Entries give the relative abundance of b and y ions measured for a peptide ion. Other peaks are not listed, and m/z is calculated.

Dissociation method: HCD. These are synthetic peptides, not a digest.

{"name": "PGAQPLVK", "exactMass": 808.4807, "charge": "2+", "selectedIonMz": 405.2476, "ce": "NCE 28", "msms": [[147.113, 36, "y1"], [155.081, 19, "b2"], [226.119, 13, "b3"], [246.181, 16, "y2"], [354.177, 43, "b4"], [359.265, 1, "y3"], [451.230, 9, "b5"], [456.318, 36, "y4"], [564.314, 22, "b6"], [584.377, 4, "y5"], [655.414, 19, "y6"], [663.382, 13, "b7"], [712.435, 100, "y7"]]}

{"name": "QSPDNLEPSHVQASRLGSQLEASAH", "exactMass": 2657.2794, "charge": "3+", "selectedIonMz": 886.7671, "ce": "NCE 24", "msms": [[156.077, 67, "y1"], [216.098, 27, "b2"], [227.114, 11, "y2"], [314.146, 9, "y3"], [385.183, 10, "y4"], [428.178, 4, "b4"], [514.226, 5, "y5"], [542.221, 3, "b5"], [627.310, 4, "y6"], [655.305, 7, "b6"], [663.842, 5, "y13^2+"], [727.871, 4, "y14^2+"], [777.405, 6, "y15^2+"], [784.347, 12, "b7"], [845.935, 3, "y16^2+"], [889.451, 3, "y17^2+"], [899.422, 3, "y9"], [937.977, 100, "y18^2+"], [1002.498, 31, "y19^2+"], [1059.040, 7, "y20^2+"], [1116.062, 10, "y21^2+"], [1173.575, 6, "y22^2+"], [1222.102, 27, "y23^2+"], [1252.112, 5, "b24^2+"]]}

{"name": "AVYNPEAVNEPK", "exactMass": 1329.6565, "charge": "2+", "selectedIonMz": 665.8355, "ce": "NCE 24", "msms": [[147.113, 1, "y1"], [171.113, 12, "b2"], [244.166, 6, "y2"], [334.176, 12, "b3"], [442.230, 32, "y8^2+"], [448.219, 12, "b4"], [487.251, 5, "y4"], [499.251, 7, "y9^2+"], [580.783, 11, "y10^2+"], [586.320, 6, "y5"], [674.314, 2, "b6"], [786.399, 4, "y7"], [883.452, 100, "y8"], [997.495, 26, "y9"], [1087.505, 2, "b10"], [1160.558, 21, "y10"]]}

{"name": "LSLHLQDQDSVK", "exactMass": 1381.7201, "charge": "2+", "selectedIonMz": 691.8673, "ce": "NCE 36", "msms": [[147.113, 78, "y1"], [201.123, 26, "b2"], [246.181, 23, "y2"], [333.213, 43, "y3"], [448.240, 18, "y4"], [451.266, 69, "b4"], [525.764, 10, "b9^2+"], [535.267, 62, "y9^2+"], [564.350, 37, "b5"], [576.299, 32, "y5"], [591.809, 4, "y10^2+"], [635.325, 9, "y11^2+"], [691.326, 41, "y6"], [692.409, 17, "b6"], [807.436, 22, "b7"], [819.384, 56, "y7"], [932.468, 100, "y8"], [935.495, 9, "b8"], [1050.521, 18, "b9"], [1069.527, 32, "y9"], [1137.553, 14, "b10"], [1182.611, 3, "y10"]]}

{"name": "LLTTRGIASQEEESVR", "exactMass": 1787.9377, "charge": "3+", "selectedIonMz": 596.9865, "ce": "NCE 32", "msms": [[175.119, 6, "y1"], [227.175, 9, "b2"], [274.187, 1, "y2"], [328.223, 1, "b3"], [361.219, 7, "y3"], [490.262, 10, "y4"], [619.305, 17, "y5"], [642.393, 3, "b6"], [680.844, 2, "y12^2+"], [731.368, 8, "y13^2+"], [748.347, 21, "y6"], [755.477, 4, "b7"], [781.892, 100, "y14^2+"], [826.515, 7, "b8"], [838.434, 25, "y15^2+"], [876.406, 4, "y7"], [913.547, 4, "b9"], [963.438, 5, "y8"], [1034.475, 5, "y9"], [1041.605, 2, "b10"], [1204.580, 2, "y11"]]}

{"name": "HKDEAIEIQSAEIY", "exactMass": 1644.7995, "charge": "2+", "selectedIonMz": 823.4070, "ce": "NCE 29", "msms": [[182.081, 10, "y1"], [266.161, 3, "b2"], [295.165, 16, "y2"], [412.201, 6, "b7^2+"], [424.208, 1, "y3"], [468.743, 4, "b8^2+"], [510.231, 3, "b4"], [532.772, 9, "b9^2+"], [576.288, 9, "b10^2+"], [581.268, 6, "b5"], [582.277, 2, "y5"], [611.807, 9, "b11^2+"], [676.328, 40, "b12^2+"], [694.352, 16, "b6"], [710.336, 4, "y6"], [732.870, 10, "b13^2+"], [823.420, 100, "y7"], [936.479, 22, "b8"], [1064.537, 12, "b9"], [1065.546, 5, "y9"], [1151.569, 3, "b10"], [1222.606, 6, "b11"], [1351.649, 17, "b12"]]}

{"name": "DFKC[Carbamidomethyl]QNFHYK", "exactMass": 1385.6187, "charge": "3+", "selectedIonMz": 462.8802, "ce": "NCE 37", "msms": [[147.113, 68, "y1"], [224.121, 10, "y3^2+"], [263.103, 7, "b2"], [276.118, 1, "b4^2+"], [297.655, 6, "y4^2+"], [310.176, 100, "y2"], [391.198, 5, "b3"], [447.235, 66, "y3"], [498.721, 10, "y7^2+"], [551.228, 22, "b4"], [562.769, 16, "y8^2+"], [594.303, 30, "y4"], [636.303, 3, "y9^2+"], [679.287, 10, "b5"], [708.346, 21, "y5"], [793.330, 3, "b6"], [836.405, 9, "y6"], [996.436, 22, "y7"]]}

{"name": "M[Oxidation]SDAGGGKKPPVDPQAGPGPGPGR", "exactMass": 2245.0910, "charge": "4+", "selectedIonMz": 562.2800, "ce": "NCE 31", "msms": [[175.119, 16, "y1"], [235.075, 20, "b2"], [242.137, 57, "y5^2+"], [319.174, 67, "y7^2+"], [329.193, 19, "y3"], [347.685, 15, "y8^2+"], [350.102, 19, "b3"], [381.194, 7, "b12^3+"], [386.215, 34, "y4"], [421.139, 9, "b4"], [447.233, 7, "y10^2+"], [473.227, 6, "b10^2+"], [483.267, 100, "y5"], [494.573, 11, "b15^3+"], [495.759, 15, "y11^2+"], [518.252, 8, "b16^3+"], [540.289, 81, "y6"], [553.273, 13, "y12^2+"], [571.287, 9, "b12^2+"], [628.801, 21, "b13^2+"], [637.342, 75, "y7"], [672.327, 12, "b22^3+"], [677.327, 10, "b14^2+"], [694.363, 54, "y8"], [699.860, 9, "y15^2+"], [741.356, 13, "b15^2+"], [765.400, 39, "y9"], [776.875, 8, "b16^2+"], [805.386, 27, "b17^2+"]]}

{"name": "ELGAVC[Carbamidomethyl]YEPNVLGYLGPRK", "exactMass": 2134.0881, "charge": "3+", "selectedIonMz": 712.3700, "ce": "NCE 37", "msms": [[147.113, 30, "y1"], [243.134, 14, "b2"], [300.155, 22, "b3"], [371.193, 14, "b4"], [400.267, 9, "y3"], [457.288, 32, "y4"], [570.372, 25, "y5"], [607.356, 29, "y11^2+"], [671.878, 5, "y12^2+"], [733.436, 11, "y6"], [790.457, 87, "y7"], [833.424, 7, "y14^2+"], [903.541, 62, "y8"], [1002.609, 17, "y9"], [1116.652, 10, "y10"], [1213.705, 100, "y11"], [1342.748, 19, "y12"], [1505.811, 6, "y13"]]}

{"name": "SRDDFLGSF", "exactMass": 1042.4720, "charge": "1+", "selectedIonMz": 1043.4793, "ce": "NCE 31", "msms": [[244.140, 10, "b2"], [359.167, 16, "b3"], [474.194, 100, "b4"], [621.263, 11, "b5"], [734.347, 9, "b6"], [878.400, 14, "b8"]]}

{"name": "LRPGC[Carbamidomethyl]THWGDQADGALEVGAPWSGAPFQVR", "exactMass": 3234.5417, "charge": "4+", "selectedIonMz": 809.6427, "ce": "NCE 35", "msms": [[175.119, 67, "y1"], [270.192, 19, "b2"], [323.687, 10, "y5^2+"], [402.246, 9, "y3"], [549.314, 9, "y4"], [572.799, 12, "y10^2+"], [590.769, 24, "b10^2+"], [646.367, 65, "y5"], [654.799, 24, "b11^2+"], [655.307, 21, "b18^3+"], [690.317, 28, "b12^2+"], [717.404, 13, "y6"], [747.831, 26, "b13^2+"], [774.426, 73, "y7"], [776.341, 62, "b14^2+"], [811.860, 100, "b15^2+"], [822.404, 26, "b7"], [840.389, 10, "b24^3+"], [861.458, 91, "y8"], [868.402, 34, "b16^2+"], [932.923, 42, "b17^2+"], [1008.483, 25, "b8"], [1028.516, 9, "y20^2+"], [1047.537, 37, "y9"], [1144.590, 72, "y10"], [1180.532, 13, "b10"], [1272.648, 11, "y12"]]}

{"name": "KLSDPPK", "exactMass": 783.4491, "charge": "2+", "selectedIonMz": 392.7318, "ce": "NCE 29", "msms": [[147.113, 12, "y1"], [244.166, 33, "y2"], [341.218, 100, "y3"], [444.245, 32, "b4"], [543.277, 5, "y5"], [656.361, 4, "y6"]]}

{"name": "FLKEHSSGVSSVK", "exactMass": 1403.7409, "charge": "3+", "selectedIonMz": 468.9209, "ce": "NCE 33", "msms": [[147.113, 60, "y1"], [246.181, 12, "y2"], [261.160, 28, "b2"], [328.182, 14, "b5^2+"], [333.213, 10, "y3"], [371.698, 15, "b6^2+"], [420.245, 29, "y4"], [443.725, 5, "b8^2+"], [444.233, 32, "y9^2+"], [493.259, 5, "b9^2+"], [508.754, 15, "y10^2+"], [519.314, 5, "y5"], [572.801, 100, "y11^2+"], [576.335, 27, "y6"], [580.291, 6, "b11^2+"], [629.344, 66, "y12^2+"], [655.356, 10, "b5"], [663.367, 44, "y7"], [750.399, 40, "y8"], [887.458, 19, "y9"], [1016.501, 16, "y10"]]}